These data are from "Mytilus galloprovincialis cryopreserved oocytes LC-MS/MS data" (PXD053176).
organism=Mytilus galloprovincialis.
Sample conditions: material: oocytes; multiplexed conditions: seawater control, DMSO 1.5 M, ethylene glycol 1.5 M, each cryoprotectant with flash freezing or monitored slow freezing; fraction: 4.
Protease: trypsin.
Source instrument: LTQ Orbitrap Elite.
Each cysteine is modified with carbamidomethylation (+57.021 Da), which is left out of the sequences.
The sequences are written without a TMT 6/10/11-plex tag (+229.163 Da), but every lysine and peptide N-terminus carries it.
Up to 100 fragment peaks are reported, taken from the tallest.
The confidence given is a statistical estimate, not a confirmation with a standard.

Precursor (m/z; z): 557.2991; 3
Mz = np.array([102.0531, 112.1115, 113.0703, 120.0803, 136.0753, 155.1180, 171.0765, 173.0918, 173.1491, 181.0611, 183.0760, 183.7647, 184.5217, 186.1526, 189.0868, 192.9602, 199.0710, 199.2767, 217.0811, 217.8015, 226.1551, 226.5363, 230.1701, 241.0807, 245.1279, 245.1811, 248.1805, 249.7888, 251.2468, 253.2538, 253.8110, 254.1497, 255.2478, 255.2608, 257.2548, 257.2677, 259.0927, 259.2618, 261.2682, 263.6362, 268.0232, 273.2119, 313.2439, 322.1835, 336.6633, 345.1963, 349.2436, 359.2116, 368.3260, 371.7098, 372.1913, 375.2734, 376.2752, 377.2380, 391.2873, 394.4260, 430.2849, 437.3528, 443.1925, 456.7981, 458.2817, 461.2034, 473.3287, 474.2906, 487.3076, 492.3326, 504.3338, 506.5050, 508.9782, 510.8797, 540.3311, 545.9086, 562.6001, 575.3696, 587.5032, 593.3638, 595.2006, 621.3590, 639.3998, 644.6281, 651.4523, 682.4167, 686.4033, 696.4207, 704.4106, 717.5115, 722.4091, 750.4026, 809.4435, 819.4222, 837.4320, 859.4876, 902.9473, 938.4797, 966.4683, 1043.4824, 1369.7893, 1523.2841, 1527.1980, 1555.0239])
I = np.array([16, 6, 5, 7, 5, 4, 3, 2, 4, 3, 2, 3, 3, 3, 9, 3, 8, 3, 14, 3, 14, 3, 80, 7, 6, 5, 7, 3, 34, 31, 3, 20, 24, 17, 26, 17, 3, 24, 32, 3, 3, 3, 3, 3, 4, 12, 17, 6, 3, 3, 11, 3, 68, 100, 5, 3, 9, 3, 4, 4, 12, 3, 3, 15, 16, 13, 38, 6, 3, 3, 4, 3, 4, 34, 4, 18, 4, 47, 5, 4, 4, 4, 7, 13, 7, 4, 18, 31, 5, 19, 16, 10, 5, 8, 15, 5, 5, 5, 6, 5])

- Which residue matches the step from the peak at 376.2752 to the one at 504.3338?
  gap=128.0586; residue=glutamine (Q); residue mass=128.0586

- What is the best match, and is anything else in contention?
  - FPFESEEAQK [99%]

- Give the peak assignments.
  120.0803  imm(F)
230.1701  tag ion
349.2436  a1
376.2752  y1
377.2380  b1
461.2034  internal PFES
474.2906  b2
487.3076  y2-NH3
504.3338  y2
575.3696  y3
593.3638  a3
621.3590  b3
686.4033  y4-H2O
704.4106  y4
722.4091  a4
750.4026  b4
809.4435  a5
819.4222  b5-H2O
837.4320  b5
938.4797  a6
966.4683  b6

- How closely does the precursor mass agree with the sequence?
  From the calculated m/z, 557.2994, an error of -0.6 ppm follows.

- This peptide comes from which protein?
  Ribonucleoside-diphosphate reductase subunit M1 (MGAL_10B016228, A0A8B6FGC7), residues 155 to 164.

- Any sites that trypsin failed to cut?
  None.

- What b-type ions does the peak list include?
  b1, b2, b3, b4, b5 and b6.